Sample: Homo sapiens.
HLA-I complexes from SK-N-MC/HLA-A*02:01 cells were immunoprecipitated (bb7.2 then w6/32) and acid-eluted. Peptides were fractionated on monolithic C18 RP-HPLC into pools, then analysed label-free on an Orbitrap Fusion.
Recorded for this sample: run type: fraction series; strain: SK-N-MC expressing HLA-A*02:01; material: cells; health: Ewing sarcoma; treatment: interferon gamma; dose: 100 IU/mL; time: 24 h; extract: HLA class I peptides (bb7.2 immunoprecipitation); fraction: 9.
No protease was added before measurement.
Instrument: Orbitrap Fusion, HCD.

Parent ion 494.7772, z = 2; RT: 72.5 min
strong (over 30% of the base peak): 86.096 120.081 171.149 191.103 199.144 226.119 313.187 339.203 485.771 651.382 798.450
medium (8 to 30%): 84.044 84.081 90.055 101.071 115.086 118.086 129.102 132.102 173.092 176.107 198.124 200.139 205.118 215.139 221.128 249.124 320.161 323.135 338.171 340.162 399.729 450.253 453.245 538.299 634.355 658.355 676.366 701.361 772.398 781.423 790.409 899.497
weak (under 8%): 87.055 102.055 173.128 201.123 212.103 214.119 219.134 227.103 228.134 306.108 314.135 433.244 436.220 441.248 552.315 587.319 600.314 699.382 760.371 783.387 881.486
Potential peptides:
1. VVNPQIFTA	secure
Elemental formula: C46H73N11O13 | Monoisotopic mass: 987.5389 Da | Error: +0.9 ppm | Explained intensity: 81% | Bonds covered: 6 of 8 | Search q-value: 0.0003 | Organism: Homo sapiens | Observed mass: 987.540 Da | Order not shown by the fragments: P4-Q5
Explained peaks:
| m/z | ion |
|---|---|
| 191.103 | y2 |
| 120.081 | imm F |
| 171.149 | a2 |
| 226.119 | int PQ |
| 86.096 | imm L/I |
| 651.382 | b6 |
| 798.450 | b7 |
| 199.144 | b2 |
| 313.187 | b3 |
| 339.203 | int PQI |
| 485.771 | parent-H2O²⁺ |
| 338.171 | y3 |
| 340.162 | int NPQ |
| 538.299 | b5 |
| 90.055 | y1 |
| 772.398 | y7-H2O |
| 249.124 | int FT |
| 84.044 | imm Q-NH3 |
| 101.071 | imm Q |
| 676.366 | y6 |
| 453.245 | int NPQI |
| 221.128 | int FT-CO |
| 658.355 | y6-H2O |
| 899.497 | b8 |
| 173.092 | y2-H2O |
| 781.423 | b7-NH3 |
| 790.409 | y7 |
| 320.161 | y3-H2O |
| 634.355 | b6-NH3 |
| 198.124 | int PQ-CO |
| 87.055 | imm N |
| 881.486 | b8-H2O |
| 214.119 | int VN |
| 433.244 | y4-H2O |
| 212.103 | int NP |
| 587.319 | int PQIFT |